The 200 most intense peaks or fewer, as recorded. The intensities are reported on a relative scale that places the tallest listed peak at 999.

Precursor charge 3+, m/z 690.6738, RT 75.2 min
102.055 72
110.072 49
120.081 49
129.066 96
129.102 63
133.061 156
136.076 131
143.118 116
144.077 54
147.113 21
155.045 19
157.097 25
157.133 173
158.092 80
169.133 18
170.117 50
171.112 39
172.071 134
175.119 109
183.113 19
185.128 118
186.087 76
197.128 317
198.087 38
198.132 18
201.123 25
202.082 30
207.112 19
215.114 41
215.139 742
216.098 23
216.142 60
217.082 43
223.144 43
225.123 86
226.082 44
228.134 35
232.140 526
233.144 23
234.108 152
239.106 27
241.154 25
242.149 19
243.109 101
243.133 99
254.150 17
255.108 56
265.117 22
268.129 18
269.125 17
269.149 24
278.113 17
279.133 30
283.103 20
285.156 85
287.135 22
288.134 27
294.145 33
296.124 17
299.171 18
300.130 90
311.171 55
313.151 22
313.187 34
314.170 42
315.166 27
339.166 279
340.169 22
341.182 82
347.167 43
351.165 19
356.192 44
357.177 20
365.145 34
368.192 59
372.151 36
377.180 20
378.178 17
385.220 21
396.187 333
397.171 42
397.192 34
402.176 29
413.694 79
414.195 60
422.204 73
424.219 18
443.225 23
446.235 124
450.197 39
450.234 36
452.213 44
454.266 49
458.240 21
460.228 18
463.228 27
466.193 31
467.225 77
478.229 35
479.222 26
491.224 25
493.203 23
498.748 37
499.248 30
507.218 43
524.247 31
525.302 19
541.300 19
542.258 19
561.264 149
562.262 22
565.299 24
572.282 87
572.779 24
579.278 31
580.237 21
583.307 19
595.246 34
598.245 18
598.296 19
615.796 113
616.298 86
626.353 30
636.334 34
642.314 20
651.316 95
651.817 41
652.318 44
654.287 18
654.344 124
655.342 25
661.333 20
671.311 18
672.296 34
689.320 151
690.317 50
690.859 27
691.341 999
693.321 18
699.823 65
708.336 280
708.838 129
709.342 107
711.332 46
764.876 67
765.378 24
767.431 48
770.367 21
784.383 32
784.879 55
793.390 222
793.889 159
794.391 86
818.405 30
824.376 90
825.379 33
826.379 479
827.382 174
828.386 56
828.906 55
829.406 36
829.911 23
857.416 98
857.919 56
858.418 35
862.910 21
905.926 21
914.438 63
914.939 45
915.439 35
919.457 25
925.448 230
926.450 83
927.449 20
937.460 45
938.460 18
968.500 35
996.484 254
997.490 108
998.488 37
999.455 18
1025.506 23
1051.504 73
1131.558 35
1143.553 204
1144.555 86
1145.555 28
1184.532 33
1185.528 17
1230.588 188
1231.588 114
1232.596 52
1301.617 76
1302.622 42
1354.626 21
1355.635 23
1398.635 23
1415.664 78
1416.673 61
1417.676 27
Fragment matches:
102.055  a1
110.072  immonium H
120.081  immonium F
129.066  internal GA
143.118  internal GI-CO
144.077  internal NG-CO
158.092  y1-NH3
171.112  internal GI
172.071  internal NG
175.119  y1
186.087  internal NA
215.114  y2-NH3
215.139  a2
216.142  a2 13C
225.123  b2-H2O
228.134  internal IN
232.140  y2
233.144  y2 13C
242.149  internal AGI
243.109  internal NGA
243.133  b2
285.156  internal ING
299.171  internal INA
300.130  internal NGAG
339.166  b3-H2O
340.169  b3-H2O 13C
347.167  y3
356.192  internal INGA
357.177  b3
377.180  internal ASFA
396.187  b4-H2O
397.171  b4-NH3
397.192  b4-H2O 13C
413.694  y7^2+
414.195  y7^2+ 13C
446.235  y4
463.228  y8^2+
467.225  b5-H2O
498.748  y9^2+
499.248  y9^2+ 13C
524.247  b6-H2O
542.258  b6
561.264  y5
562.262  y5 13C
572.282  y10^2+
572.779  y10^2+ 13C
615.796  y11^2+
616.298  y11^2+ 13C
642.314  y12-H2O^2+
651.316  y12^2+
651.817  y12^2+ 13C
652.318  y12^2+ 13C2
671.311  y6-H2O
672.296  y6-NH3
699.823  y13-NH3^2+
708.336  y13^2+
708.838  y13^2+ 13C
709.342  y13^2+ 13C2
764.876  y14^2+
765.378  y14^2+ 13C
784.383  y15-H2O^2+
784.879  y15-NH3^2+
793.390  y15^2+
793.889  y15^2+ 13C
794.391  y15^2+ 13C2
826.379  y7
827.382  y7 13C
828.386  y7 13C2
828.906  y16^2+
829.406  y16^2+ 13C
829.911  y16^2+ 13C2
857.416  y17^2+
857.919  y17^2+ 13C
858.418  y17^2+ 13C2
905.926  y18-NH3^2+
914.438  y18^2+
914.939  y18^2+ 13C
915.439  y18^2+ 13C2
925.448  y8
926.450  y8 13C
927.449  y8 13C2
996.484  y9
997.490  y9 13C
998.488  y9 13C2
1143.553  y10
1144.555  y10 13C
1145.555  y10 13C2
1230.588  y11
1231.588  y11 13C
1232.596  y11 13C2
1301.617  y12
1302.622  y12 13C
1398.635  y13-NH3
1415.664  y13
1416.673  y13 13C
1417.676  y13 13C2
Potential peptides:
#1 EINGAGINASFAVHQDVDGR (very strong)
Mods: none
Calculated monoisotopic mass: 2068.9926 Da
Mass error: +3.3 ppm
Matched intensity: 63%
Observed mass: 2069.000 Da
Residues the ladder does not order: E1-I2, H14-Q15

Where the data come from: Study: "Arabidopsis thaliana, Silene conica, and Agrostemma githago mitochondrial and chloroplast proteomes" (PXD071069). Experimental condition: organism: Arabidopsis thaliana; strain: Col-0; material: purified chloroplasts from rosette leaves; time: about 9 weeks after sowing; medium: potting mix, short day (10 h light); extract: PreOmics iST lysis, S-trap tryptic digest. Enzymatic digestion was performed using trypsin. Acquisition: HCD on Q Exactive HF.